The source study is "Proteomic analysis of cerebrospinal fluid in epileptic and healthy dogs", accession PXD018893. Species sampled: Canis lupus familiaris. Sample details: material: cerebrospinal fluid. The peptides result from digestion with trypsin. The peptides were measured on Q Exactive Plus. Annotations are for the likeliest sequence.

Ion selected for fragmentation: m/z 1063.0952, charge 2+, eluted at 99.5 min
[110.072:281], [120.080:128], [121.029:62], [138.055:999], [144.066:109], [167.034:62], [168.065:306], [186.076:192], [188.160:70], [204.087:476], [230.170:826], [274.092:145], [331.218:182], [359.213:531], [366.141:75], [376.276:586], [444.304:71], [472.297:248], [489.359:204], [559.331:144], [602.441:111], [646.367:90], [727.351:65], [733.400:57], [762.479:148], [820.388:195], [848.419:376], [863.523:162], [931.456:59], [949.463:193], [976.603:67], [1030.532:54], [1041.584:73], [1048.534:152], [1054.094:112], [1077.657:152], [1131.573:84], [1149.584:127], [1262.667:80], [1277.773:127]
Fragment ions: 230.170 cleaved tag, 331.218 a1, 359.213 b1, 376.276 y1, 444.304 a2, 472.297 b2, 489.359 y2, 559.331 b3, 602.441 y3, 646.367 b4, 733.400 b5, 762.479 y4, 848.419 b6, 863.523 y5, 931.456 b7-H2O, 949.463 b7, 976.603 y6, 1030.532 b8-H2O, 1048.534 b8, 1054.094 precursor-H2O^2, 1077.657 y7, 1131.573 b9-H2O, 1149.584 b9, 1262.667 b10, 1277.773 y9
Match: [TMT6plex]-ELSSSDTVTLTC[Carbamidomethyl]LIK[TMT6plex] [confident, 99%]
Monoisotopic mass: 2124.1754 Da | Error: +0.2 ppm